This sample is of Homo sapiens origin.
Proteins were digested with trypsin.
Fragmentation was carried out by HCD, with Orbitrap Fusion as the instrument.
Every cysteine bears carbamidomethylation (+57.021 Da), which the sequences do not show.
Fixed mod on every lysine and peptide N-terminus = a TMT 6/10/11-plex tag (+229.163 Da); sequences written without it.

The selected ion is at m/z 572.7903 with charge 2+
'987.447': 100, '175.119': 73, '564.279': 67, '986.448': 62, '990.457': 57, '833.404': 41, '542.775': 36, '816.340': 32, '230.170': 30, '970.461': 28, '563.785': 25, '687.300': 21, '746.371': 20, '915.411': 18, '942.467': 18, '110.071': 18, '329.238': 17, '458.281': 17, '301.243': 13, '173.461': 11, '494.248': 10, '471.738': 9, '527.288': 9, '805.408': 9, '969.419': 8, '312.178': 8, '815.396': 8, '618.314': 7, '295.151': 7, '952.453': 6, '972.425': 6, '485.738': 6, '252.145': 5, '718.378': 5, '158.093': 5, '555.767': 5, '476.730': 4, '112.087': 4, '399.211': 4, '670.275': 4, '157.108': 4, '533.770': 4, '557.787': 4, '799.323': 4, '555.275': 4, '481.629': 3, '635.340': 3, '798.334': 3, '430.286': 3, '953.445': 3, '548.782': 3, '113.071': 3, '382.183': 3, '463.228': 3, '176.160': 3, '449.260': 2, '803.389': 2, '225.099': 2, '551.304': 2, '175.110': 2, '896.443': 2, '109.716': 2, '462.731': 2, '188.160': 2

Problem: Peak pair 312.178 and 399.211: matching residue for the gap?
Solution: The gap amounts to 87.033; the matching residue is serine (S) at residue mass 87.032.

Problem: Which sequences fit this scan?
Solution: VECQSHR - firm

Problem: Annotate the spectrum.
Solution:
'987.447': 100 ?, '175.119': 73 y1, '564.279': 67 prec-NH3 2+, '986.448': 62 ?, '990.457': 57 ?, '833.404': 41 b5, '542.775': 36 ?, '816.340': 32 y6, '230.170': 30 cleaved tag, '970.461': 28 b6, '563.785': 25 prec-H2O 2+, '687.300': 21 y5, '746.371': 20 b4, '915.411': 18 ?, '942.467': 18 a6, '110.071': 18 H immonium, '329.238': 17 b1, '458.281': 17 b2, '301.243': 13 a1, '173.461': 11 ?, '494.248': 10 ?, '471.738': 9 ?, '527.288': 9 ?, '805.408': 9 a5, '969.419': 8 ?, '312.178': 8 y2, '815.396': 8 b5-H2O, '618.314': 7 b3, '295.151': 7 y2-NH3, '952.453': 6 b6-H2O, '972.425': 6 ?, '485.738': 6 b6 2+, '252.145': 5 ?, '718.378': 5 a4, '158.093': 5 y1-NH3, '555.767': 5 ?, '476.730': 4 b6-H2O 2+, '112.087': 4 R-NH3 immonium, '399.211': 4 y3, '670.275': 4 y5-NH3, '157.108': 4 y1-H2O, '533.770': 4 ?, '557.787': 4 ?, '799.323': 4 y6-NH3, '555.275': 4 ?, '481.629': 3 ?, '635.340': 3 ?, '798.334': 3 y6-H2O, '430.286': 3 a2, '953.445': 3 b6-NH3, '548.782': 3 ?, '113.071': 3 ?, '382.183': 3 y3-NH3, '463.228': 3 ?, '176.160': 3 ?, '449.260': 2 ?, '803.389': 2 ?, '225.099': 2 int(SH), '551.304': 2 ?, '175.110': 2 ?, '896.443': 2 ?, '109.716': 2 ?, '462.731': 2 ?, '188.160': 2 ?

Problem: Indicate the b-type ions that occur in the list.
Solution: b1, b2, b3, b4, b5 and b6.